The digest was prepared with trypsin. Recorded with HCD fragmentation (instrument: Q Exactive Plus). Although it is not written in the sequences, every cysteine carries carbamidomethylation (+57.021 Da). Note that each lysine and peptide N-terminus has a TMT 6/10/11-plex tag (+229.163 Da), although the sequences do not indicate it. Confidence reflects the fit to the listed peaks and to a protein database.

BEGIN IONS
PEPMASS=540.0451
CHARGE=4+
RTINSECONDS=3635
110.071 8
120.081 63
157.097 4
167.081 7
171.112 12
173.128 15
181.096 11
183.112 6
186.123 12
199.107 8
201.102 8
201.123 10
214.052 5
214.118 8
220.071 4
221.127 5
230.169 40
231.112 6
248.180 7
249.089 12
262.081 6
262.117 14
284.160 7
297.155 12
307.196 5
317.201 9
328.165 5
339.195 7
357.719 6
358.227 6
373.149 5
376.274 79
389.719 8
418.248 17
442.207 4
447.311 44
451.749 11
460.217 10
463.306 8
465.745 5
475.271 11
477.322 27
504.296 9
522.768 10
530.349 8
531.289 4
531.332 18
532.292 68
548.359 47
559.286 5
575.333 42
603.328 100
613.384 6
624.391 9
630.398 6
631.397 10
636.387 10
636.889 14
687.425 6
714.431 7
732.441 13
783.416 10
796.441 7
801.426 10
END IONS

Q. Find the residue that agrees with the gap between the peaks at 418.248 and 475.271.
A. That is a gap of 57.023, so it matches glycine (G) (residue mass 57.021).

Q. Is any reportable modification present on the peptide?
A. Yes, this peptide has oxidation on M14.

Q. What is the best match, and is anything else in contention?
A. STGGAPTFNVTVTM(+15.99)TAK, probability 0.99

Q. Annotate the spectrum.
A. 120.081 imm(F), 171.112 internal PT-28, 173.128 internal VT-28, 181.096 internal PT-18, 183.112 internal VT-18, 186.123 internal NV-28, 199.107 internal PT, 201.123 internal VT, 214.118 internal NV, 230.169 tag ion, 249.089 internal TM(+15.99), 262.117 internal FN, 317.201 b1, 339.195 y4-18^2, 376.274 y1, 389.719 y5-18^2, 418.248 b2, 447.311 y2, 460.217 internal PTFN, 475.271 b3, 504.296 a4, 530.349 y3-18, 531.332 y3-17, 532.292 b4, 548.359 y3, 559.286 internal PTFNV, 575.333 a5, 603.328 b5, 631.397 y4-64, 732.441 y5-64, 783.416 b7-18, 796.441 y5, 801.426 b7

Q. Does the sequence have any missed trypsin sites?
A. None present.

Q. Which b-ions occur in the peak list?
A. b1, b2, b3, b4, b5 and b7.

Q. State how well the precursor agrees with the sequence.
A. m/z calculated: 540.0461. Resulting error: -1.9 ppm.